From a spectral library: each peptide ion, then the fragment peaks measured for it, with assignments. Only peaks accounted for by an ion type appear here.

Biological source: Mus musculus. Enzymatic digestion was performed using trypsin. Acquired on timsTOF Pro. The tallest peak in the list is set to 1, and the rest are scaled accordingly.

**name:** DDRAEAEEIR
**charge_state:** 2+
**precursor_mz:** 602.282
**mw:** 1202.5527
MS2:
	288.200 0.019 [y2]
	370.136 0.019 [b3-NH3]
	487.257 0.011 [y8^2+]
	587.243 0.043 [b5]
	593.766 0.015 [precursor-NH3^2+]
	617.323 0.019 [y5]
	746.365 0.051 [y6]
	787.322 0.015 [b7]
	817.404 0.088 [y7]
	888.362 0.046 [a8]
	916.359 0.172 [b8]
	956.478 0.013 [y8-NH3]
	1029.446 0.024 [b9]
	1088.530 0.167 [y9]
	1203.556 1.000 [precursor]
P(correct): 0.99

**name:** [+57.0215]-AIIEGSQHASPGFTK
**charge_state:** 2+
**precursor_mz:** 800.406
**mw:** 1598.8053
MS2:
	214.151 0.011 [a2]
	484.273 0.013 [b4]
	549.301 0.051 [y5]
	623.307 0.015 [y12^2+]
	636.328 0.024 [y6]
	707.376 0.032 [y7]
	844.426 0.016 [y8]
	893.454 0.023 [b8]
	964.481 0.026 [b9]
	1051.514 0.017 [b10]
	1116.542 0.116 [y11]
	1245.587 0.047 [y12]
	1358.668 0.071 [y13]
	1471.745 0.031 [y14]
	1599.810 1.000 [precursor]
P(correct): 0.85